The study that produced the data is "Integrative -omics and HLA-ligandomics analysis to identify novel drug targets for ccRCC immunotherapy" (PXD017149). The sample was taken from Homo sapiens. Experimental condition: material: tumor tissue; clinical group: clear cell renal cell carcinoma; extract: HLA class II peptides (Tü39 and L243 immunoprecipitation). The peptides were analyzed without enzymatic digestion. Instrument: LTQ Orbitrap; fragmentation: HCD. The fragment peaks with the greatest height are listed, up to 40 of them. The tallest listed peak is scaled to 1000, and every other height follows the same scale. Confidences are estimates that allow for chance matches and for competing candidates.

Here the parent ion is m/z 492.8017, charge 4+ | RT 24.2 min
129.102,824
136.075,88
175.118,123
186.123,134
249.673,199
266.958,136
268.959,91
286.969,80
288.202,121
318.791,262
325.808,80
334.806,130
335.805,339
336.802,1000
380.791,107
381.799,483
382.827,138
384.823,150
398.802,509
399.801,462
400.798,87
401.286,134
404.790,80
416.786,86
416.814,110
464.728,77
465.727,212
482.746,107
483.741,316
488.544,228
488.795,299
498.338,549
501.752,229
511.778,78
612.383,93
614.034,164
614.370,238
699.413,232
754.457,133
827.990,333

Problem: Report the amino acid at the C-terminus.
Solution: Arginine [R].

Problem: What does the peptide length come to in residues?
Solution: Length: 17 residues.

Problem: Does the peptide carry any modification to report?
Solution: No, there is none to report.

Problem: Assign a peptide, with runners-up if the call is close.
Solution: KGKFAIRPDKKSNPIIR
Confidence: 99%
Alternatives: none close

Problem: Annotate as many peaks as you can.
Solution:
175.118,y1
186.123,b2
249.673,y4^2
288.202,y2
401.286,y3
488.544,precursor-NH3^4
488.795,precursor-NH3^4+i
498.338,y4
612.383,y5
614.034,y16^3
614.370,y16^3+i
699.413,y6
754.457,y13^2
827.990,y14^2

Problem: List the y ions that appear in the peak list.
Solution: y1, y2, y3, y4, y5, y6, y13, y14 and y16.

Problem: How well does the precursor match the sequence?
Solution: That is an error of -0.8 ppm, since the calculated m/z is 492.8021.

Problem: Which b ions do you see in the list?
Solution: b2.